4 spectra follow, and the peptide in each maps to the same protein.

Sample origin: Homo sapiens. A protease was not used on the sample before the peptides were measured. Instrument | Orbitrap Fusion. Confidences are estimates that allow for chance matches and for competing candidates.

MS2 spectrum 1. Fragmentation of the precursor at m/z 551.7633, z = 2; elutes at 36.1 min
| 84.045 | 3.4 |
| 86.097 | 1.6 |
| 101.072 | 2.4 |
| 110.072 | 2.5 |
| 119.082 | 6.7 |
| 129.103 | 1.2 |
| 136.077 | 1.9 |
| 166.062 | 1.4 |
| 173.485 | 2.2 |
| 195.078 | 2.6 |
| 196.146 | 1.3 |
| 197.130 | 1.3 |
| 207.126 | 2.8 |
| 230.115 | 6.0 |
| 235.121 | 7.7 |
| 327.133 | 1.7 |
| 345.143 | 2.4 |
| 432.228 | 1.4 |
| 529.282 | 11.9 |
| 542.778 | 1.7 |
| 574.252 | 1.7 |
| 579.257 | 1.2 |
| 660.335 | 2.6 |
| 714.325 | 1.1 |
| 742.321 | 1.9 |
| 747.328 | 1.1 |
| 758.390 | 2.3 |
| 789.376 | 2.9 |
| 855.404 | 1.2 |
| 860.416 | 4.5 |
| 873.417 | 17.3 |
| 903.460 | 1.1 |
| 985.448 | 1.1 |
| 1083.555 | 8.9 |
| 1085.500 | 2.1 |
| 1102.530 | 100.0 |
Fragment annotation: 432.228 (y3 +HYI); 529.282 (y4 +P); 758.390 (y6 +TQ); 873.417 (y7 +D); 230.115 (b2 +TQ); 345.143 (b3 +D); 574.252 (b5 +TQ); 855.404 (y7-H2O); 327.133 (b3-H2O); 1102.530 (precursor); 84.045 (imm. Q-NH3); 86.097 (imm. L/I); 101.072 (imm. Q); 110.072 (imm. H); 136.077 (imm. Y)
ID: TQDTQPHYI (confidence 99%)

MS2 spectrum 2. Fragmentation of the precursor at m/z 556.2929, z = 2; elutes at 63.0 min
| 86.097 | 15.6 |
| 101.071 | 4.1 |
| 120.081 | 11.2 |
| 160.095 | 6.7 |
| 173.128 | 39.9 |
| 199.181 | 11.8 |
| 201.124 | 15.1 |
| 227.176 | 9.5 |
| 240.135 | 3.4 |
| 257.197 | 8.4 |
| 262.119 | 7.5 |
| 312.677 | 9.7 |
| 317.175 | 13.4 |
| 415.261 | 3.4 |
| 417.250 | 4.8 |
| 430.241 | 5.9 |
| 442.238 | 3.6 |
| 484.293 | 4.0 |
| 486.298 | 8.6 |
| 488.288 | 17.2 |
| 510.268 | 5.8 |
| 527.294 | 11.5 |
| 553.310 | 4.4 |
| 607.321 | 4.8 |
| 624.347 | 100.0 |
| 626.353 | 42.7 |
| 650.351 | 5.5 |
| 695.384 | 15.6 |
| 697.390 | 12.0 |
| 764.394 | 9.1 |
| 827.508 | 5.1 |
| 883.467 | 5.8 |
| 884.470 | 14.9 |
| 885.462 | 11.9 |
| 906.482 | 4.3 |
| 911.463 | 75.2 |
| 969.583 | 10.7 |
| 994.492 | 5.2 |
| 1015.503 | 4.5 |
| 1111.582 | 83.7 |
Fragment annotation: 650.351 (y5); 764.394 (y6 +N); 911.463 (y7 +F); 201.124 (b2 +TV); 994.492 (b8); 173.128 (a2); 1111.582 (precursor); 101.071 (imm. Q); 120.081 (imm. F)
ID: TVFNFQEKV (confidence 99%)

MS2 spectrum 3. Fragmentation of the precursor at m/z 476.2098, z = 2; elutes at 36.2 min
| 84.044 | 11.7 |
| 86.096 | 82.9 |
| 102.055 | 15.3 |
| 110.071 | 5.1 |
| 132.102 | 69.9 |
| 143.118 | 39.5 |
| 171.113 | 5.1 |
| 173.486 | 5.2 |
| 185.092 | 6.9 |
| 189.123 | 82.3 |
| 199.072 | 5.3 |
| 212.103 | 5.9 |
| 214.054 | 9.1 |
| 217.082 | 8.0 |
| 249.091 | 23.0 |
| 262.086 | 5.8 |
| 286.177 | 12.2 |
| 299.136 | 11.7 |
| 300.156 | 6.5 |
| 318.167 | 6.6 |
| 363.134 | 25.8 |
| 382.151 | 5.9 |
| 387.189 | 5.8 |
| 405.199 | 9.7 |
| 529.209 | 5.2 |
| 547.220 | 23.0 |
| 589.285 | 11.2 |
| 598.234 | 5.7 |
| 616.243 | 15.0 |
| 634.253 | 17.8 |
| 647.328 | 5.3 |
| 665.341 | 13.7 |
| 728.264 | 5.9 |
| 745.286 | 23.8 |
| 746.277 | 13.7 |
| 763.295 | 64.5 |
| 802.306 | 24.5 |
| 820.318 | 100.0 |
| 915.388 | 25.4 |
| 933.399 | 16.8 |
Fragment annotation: 132.102 (y1 +L); 189.123 (y2 +G); 318.167 (y3 +E); 405.199 (y4 +S); 589.285 (y6 +PS); 249.091 (b2 +TM[Oxidation]); 363.134 (b3 +N); 547.220 (b5 +PS); 634.253 (b6 +S); 763.295 (b7 +E); 820.318 (b8 +G); 171.113 (y2-H2O); 300.156 (y3-H2O); 387.189 (y4-H2O); 185.092 (b2-CH4SO); 299.136 (b3-CH4SO); 529.209 (b5-H2O); 616.243 (b6-H2O); 745.286 (b7-H2O); 802.306 (b8-H2O); 199.072 (internal-SE-H2O); 212.103 (internal-NP); 217.082 (internal-SE); 262.086 (internal-M[Oxidation]N); 84.044 (imm. E-H2O); 86.096 (imm. L/I); 102.055 (imm. E)
ID: TM[Oxidation]NPSSEGL (confidence 99%)

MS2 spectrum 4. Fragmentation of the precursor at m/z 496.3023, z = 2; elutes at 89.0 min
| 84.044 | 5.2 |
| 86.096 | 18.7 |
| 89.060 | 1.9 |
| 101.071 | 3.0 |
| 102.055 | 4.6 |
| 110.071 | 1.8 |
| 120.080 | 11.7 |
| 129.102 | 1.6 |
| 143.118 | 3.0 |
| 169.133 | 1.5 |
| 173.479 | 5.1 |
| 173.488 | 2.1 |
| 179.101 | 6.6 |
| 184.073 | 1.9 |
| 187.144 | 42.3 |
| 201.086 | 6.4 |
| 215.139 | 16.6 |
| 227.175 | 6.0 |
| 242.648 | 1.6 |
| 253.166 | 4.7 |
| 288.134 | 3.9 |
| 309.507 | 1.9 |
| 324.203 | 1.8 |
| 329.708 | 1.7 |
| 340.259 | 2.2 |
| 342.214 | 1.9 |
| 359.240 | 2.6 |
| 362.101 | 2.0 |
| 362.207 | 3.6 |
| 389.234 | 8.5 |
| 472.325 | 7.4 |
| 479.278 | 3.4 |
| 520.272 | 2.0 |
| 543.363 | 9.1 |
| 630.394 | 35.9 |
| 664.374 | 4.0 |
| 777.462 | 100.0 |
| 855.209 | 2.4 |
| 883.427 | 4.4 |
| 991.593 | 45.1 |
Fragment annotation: 359.240 (y3 +RAL); 472.325 (y4 +L); 543.363 (y5 +A); 630.394 (y6 +S); 777.462 (y7 +F); 389.234 (y7++); 215.139 (b2 +TL); 362.207 (b3 +F); 520.272 (b5 +SA); 342.214 (y3-NH3); 187.144 (a2); 991.593 (precursor); 86.096 (imm. L/I); 120.080 (imm. F)
ID: TLFSALRAL (confidence 99%)

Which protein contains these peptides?
Cytoplasmic dynein 1 heavy chain 1 (DYNC1H1, Q14204).